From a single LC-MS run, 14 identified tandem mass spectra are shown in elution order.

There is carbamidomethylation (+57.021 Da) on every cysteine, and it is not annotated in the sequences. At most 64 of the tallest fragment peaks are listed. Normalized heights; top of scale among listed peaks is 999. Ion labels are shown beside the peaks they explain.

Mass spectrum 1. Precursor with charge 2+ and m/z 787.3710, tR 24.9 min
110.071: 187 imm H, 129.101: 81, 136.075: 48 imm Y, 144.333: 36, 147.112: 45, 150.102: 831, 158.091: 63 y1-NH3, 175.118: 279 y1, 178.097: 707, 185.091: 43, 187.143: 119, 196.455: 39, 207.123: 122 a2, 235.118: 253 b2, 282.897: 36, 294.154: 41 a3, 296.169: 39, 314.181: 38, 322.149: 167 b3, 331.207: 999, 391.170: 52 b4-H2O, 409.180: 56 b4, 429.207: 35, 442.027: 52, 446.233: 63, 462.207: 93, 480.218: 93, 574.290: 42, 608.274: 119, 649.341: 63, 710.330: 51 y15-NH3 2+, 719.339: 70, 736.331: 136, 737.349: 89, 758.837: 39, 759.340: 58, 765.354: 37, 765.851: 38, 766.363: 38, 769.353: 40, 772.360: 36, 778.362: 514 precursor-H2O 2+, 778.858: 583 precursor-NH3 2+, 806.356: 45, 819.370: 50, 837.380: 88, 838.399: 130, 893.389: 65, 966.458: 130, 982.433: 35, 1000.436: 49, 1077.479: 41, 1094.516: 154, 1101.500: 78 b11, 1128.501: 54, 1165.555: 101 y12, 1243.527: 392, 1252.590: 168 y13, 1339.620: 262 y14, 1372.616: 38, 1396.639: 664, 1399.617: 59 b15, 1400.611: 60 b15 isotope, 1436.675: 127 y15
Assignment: HPSSLGGSSQYSGGPR (probable)

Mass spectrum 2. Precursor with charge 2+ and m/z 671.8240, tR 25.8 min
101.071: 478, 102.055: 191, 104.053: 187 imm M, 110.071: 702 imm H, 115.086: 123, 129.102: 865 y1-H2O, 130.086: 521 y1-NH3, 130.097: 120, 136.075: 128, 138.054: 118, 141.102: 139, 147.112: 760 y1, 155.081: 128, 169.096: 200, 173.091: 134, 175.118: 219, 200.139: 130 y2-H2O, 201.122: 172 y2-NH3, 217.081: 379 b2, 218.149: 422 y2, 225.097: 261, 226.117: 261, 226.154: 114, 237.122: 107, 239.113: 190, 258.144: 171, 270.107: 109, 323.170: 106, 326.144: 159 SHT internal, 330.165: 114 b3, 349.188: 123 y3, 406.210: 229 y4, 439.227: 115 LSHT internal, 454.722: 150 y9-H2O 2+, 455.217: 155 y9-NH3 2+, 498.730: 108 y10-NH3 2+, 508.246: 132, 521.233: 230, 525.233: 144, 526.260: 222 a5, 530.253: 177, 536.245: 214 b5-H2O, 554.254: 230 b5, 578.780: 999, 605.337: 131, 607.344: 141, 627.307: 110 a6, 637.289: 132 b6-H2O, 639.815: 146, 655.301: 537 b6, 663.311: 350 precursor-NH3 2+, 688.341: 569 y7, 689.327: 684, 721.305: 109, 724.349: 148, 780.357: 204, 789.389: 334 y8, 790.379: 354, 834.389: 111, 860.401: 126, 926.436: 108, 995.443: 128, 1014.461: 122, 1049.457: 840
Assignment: TDLSHTPANGMAK (secure)

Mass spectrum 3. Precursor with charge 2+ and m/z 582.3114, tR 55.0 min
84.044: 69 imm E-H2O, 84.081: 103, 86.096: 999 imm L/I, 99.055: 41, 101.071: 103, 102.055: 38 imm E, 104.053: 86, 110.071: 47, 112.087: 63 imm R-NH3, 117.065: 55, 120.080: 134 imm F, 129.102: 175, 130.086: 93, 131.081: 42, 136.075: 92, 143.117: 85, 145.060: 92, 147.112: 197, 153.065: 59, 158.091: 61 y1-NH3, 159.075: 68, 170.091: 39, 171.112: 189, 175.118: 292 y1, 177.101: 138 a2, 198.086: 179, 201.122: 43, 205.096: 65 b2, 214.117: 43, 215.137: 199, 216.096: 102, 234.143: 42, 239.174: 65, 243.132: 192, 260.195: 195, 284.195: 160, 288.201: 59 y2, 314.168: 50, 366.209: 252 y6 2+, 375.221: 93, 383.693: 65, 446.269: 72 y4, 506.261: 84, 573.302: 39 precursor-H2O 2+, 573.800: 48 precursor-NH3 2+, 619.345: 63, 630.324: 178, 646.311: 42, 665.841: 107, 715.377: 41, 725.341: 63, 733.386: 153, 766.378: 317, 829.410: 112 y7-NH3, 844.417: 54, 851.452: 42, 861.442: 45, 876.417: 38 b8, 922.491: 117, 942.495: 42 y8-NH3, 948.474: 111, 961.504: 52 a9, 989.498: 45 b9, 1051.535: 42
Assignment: GFIDRETGLR (secure)
Probably co-isolated: IEAFQTQISK, charge 2, m/z 582.82; its peaks: 147.11 [y1]; 234.14 [y2]; 243.13 [b2]; 314.17 [b3]; 851.45 [y7]; 922.49 [y8]; 1051.54 [y9]

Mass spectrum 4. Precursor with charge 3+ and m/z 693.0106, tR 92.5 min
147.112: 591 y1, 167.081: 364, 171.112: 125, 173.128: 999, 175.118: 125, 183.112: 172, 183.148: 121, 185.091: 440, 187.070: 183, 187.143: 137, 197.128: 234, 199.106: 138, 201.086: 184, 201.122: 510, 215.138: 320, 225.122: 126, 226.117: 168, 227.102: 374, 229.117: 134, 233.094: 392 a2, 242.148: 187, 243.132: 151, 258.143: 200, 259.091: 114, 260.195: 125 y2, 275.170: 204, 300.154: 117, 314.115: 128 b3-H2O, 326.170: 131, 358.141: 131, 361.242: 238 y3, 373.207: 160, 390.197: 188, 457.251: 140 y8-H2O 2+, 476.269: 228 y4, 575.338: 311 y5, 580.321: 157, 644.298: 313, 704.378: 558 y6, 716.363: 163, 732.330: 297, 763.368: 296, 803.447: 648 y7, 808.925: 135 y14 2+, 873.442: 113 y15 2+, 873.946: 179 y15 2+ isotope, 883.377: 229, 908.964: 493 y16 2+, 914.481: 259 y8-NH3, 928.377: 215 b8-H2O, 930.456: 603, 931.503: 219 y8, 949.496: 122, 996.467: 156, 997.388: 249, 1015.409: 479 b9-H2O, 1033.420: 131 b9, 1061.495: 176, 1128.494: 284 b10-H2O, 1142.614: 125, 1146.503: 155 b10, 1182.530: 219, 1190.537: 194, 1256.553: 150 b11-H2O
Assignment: EMAEERAESLQVEVDTLK (secure)
Probably co-isolated: VPEMPEISMPEK, charge 2, m/z 693.84; its peaks: 197.13 [b2]; 326.17 [b3]; 373.21 [y3]; 930.46 [y8]; 1061.50 [y9]; 1190.54 [y10]

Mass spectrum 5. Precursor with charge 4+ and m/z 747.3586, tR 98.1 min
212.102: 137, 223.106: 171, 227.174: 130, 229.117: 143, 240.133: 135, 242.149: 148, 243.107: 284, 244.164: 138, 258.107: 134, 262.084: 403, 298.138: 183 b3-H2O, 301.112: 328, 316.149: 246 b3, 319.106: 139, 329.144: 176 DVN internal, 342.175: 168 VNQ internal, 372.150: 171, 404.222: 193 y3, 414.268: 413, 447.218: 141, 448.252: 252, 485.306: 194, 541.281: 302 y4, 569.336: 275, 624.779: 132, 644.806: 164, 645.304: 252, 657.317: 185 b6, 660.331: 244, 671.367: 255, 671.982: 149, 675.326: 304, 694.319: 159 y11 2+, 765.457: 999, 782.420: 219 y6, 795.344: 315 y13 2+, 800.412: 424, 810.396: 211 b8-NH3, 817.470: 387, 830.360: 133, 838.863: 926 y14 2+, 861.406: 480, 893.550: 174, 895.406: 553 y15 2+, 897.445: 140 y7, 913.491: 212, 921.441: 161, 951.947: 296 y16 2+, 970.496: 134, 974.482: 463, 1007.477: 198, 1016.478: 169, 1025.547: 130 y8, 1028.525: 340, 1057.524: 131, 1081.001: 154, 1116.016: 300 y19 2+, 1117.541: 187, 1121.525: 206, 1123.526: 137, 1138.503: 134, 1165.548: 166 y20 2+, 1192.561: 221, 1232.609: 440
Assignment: VTDVNQVAEQLLSSDSCDKDQIHQTR (secure)

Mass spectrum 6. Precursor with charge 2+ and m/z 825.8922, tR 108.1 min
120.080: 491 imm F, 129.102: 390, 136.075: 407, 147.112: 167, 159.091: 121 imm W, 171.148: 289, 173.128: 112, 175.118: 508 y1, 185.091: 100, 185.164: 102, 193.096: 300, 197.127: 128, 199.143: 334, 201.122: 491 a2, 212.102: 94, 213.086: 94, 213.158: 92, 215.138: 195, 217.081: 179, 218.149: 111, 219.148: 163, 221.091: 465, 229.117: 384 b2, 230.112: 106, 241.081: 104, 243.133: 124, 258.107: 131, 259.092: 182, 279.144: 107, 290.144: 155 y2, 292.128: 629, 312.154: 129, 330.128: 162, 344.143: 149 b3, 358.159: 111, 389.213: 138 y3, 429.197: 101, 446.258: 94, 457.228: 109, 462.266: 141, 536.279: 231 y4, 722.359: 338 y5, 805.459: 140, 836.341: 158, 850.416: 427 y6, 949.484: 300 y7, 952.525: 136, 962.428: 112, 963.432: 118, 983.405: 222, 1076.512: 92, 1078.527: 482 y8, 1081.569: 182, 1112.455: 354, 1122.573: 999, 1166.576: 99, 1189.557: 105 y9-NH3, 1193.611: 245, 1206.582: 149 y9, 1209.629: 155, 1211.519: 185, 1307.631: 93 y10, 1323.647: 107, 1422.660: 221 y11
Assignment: VEDTQEVQWFVDR (secure)
Probably co-isolated: VVEEAPSTFLDSVTR, charge 2, m/z 825.43; its peaks: 199.14 [b2]; 457.23 [b4]; 462.27 [y4]; 1122.57 [y10]; 1193.61 [y11]

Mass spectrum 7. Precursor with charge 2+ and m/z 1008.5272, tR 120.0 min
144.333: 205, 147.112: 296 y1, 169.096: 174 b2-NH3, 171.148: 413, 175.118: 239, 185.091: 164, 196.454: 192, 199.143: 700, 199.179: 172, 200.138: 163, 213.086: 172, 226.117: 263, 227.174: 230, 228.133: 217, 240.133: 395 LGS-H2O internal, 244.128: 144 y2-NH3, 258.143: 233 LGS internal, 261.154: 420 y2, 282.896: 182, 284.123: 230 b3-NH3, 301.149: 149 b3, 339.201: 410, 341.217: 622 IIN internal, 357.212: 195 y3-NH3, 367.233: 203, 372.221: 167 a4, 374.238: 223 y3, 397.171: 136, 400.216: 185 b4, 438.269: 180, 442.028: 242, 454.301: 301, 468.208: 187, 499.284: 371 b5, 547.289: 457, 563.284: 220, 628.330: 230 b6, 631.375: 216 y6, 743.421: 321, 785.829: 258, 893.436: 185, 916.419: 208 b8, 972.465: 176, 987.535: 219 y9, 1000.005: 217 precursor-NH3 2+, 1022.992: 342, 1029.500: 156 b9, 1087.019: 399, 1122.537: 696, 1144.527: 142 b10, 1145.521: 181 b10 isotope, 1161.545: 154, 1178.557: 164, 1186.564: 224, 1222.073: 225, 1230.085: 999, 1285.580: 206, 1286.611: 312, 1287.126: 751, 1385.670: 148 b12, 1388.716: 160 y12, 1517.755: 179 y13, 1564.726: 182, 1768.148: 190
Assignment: KGDVVECQIDQLGSIINK (secure)

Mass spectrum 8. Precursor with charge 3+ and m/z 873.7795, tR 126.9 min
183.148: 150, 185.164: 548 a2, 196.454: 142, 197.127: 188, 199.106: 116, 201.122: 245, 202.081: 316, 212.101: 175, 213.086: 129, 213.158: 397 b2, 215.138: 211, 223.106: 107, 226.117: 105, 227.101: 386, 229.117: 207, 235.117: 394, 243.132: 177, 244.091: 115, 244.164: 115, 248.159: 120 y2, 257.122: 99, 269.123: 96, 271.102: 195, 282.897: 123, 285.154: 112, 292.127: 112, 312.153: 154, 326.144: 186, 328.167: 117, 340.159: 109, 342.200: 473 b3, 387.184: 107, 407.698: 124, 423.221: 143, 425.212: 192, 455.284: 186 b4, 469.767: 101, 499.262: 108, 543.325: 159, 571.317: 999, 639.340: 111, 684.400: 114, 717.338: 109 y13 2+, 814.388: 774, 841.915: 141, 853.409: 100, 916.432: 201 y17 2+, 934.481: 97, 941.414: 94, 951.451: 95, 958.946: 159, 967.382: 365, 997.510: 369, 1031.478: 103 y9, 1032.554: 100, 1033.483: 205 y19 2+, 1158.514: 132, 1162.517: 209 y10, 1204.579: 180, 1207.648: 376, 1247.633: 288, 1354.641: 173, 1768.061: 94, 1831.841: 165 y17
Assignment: LVELVPHPETAATVMDDTHALMTK (probable)

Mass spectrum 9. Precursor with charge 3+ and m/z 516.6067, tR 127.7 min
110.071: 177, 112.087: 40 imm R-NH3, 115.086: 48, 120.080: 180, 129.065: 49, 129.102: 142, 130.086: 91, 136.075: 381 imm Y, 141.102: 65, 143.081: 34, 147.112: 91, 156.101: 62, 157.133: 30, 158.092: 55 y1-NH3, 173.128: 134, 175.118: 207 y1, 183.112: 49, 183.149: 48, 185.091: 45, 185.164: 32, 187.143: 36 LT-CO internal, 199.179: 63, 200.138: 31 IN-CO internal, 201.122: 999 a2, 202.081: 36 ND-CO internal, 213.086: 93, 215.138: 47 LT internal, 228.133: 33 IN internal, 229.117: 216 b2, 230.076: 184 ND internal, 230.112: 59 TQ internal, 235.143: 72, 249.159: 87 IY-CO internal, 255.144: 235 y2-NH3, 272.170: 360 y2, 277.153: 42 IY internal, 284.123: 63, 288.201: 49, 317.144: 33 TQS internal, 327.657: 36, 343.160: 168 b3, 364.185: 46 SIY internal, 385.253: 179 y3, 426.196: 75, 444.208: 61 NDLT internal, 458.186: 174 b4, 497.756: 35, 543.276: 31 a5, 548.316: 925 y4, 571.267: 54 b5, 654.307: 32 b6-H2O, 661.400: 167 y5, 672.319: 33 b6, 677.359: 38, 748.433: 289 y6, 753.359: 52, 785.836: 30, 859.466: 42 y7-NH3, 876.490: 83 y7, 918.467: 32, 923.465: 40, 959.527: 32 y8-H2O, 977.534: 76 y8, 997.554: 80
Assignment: DINDLTQSIYIPR (secure)

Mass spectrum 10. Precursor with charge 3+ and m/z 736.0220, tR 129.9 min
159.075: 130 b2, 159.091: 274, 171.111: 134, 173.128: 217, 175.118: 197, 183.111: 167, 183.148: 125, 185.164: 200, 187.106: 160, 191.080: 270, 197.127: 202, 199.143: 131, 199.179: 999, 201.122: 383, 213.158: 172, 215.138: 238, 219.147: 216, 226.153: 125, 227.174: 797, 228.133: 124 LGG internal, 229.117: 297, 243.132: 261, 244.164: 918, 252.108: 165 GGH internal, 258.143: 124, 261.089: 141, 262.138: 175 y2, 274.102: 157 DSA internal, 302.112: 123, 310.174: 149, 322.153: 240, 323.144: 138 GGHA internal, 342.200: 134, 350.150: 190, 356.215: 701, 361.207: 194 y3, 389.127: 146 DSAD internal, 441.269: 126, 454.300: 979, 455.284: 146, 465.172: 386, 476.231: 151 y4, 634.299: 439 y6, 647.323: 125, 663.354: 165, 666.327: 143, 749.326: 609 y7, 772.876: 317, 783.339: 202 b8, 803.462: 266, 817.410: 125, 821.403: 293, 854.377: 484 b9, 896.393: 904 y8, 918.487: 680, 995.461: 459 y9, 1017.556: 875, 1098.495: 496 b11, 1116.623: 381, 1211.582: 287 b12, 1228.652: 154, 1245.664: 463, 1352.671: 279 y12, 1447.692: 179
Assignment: ASMELGGHAPFIVFDSADVDK (secure)
Probably co-isolated: LLEVVDSYVPLPK, charge 2, m/z 736.42; its peaks: 227.17 [b2]; 244.16 [y2]; 356.22 [b3]; 454.30 [y4]; 455.28 [b4]; 803.46 [y7]; 918.49 [y8]; 1017.56 [y9]; 1116.62 [y10]; 1245.66 [y11]

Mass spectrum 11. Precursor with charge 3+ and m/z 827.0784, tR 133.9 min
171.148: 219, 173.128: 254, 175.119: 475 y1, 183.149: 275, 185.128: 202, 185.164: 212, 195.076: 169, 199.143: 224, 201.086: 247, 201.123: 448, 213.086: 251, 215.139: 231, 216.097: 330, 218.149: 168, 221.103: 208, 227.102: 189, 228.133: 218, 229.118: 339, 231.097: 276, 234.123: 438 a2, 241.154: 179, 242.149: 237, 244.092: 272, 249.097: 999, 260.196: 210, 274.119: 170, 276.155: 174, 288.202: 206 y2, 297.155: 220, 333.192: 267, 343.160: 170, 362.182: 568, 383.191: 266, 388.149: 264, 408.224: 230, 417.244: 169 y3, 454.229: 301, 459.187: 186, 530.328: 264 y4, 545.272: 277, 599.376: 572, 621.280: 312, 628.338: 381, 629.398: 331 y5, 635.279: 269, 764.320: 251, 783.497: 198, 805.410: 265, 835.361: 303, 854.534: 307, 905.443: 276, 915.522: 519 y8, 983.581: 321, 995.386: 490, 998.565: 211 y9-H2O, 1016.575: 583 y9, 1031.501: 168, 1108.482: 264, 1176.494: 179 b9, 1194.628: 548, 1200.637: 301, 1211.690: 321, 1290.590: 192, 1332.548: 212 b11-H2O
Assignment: NFYNEHEELSSLTGTQVLELR (probable)

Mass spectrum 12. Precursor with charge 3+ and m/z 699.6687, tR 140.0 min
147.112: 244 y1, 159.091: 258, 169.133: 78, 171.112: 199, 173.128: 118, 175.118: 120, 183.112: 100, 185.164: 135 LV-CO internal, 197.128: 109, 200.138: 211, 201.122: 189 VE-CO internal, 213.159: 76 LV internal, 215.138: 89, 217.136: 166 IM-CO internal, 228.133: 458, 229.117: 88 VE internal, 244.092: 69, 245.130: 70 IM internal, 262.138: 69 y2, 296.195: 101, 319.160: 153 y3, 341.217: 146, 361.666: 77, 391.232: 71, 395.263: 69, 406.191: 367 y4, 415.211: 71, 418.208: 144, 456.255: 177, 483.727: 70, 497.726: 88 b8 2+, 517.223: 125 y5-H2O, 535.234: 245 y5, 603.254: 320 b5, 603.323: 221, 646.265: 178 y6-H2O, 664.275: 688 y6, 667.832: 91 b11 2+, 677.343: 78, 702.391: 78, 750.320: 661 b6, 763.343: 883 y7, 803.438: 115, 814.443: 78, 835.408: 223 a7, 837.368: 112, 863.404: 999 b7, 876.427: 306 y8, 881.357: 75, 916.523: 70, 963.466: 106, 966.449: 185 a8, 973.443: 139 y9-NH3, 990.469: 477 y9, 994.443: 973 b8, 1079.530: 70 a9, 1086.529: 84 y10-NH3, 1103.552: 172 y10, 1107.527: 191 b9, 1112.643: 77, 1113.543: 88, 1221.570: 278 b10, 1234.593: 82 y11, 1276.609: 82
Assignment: MAREDFIMLNLVEESGDK (secure)
Probably co-isolated: GIGIENVHYLNDGLWHMK, charge 3, m/z 699.35; its peaks: 171.11 [b2]; 228.13 [b3]; 341.22 [b4]; 415.21 [y3]; 1113.54 [y9]; 1276.61 [y10]

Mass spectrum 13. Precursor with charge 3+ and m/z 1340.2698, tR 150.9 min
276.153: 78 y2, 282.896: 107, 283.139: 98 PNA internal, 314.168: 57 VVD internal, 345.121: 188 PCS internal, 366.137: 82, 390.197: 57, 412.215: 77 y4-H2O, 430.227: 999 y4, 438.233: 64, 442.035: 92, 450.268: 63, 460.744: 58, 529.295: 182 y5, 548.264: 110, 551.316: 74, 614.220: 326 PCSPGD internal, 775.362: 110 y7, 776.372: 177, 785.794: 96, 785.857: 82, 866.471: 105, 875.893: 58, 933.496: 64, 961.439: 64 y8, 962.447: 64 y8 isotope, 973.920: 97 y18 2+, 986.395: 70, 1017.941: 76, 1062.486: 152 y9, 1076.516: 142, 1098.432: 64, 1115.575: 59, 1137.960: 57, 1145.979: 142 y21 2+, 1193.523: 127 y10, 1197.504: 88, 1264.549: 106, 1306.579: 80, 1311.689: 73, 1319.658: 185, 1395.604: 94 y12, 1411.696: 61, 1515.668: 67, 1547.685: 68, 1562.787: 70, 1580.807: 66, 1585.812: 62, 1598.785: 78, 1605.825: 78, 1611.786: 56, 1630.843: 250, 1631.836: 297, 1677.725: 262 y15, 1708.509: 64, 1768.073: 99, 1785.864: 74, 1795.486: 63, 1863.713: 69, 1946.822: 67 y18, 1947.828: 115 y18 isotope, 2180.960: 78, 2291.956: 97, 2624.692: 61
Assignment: GSSWNNPDVMVVDLLTPCSPGDPNAMAMTWMDVPGEK (probable)

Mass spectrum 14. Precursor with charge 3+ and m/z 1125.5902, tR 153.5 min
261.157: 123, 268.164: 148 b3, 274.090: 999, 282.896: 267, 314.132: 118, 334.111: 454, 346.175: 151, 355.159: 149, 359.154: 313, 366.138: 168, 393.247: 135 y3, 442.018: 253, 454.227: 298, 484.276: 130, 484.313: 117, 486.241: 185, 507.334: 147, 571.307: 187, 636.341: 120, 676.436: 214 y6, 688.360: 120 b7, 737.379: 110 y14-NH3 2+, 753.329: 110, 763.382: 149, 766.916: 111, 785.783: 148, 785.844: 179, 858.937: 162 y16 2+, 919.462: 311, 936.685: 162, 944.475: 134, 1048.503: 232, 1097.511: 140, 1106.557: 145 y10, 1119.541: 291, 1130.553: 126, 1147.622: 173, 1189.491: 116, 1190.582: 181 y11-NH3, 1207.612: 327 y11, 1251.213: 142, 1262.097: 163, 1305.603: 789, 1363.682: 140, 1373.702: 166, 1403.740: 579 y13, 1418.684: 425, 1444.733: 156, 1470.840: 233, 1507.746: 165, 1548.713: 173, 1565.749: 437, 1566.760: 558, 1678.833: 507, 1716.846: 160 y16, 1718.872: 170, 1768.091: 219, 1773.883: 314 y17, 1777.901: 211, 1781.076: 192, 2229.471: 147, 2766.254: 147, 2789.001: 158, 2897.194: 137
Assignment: GLPFTATPQEVLSFLGPESPVTDDAEGLLFVK (probable)

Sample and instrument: Species sampled: Sparus aurata. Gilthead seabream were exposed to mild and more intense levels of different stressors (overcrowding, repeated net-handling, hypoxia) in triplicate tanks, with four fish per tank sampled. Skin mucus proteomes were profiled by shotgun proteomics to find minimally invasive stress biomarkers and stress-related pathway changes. Experimental condition: material: skin mucus; treatment: hypoxia. Cleavage enzyme: trypsin. Spectrometer: Q Exactive.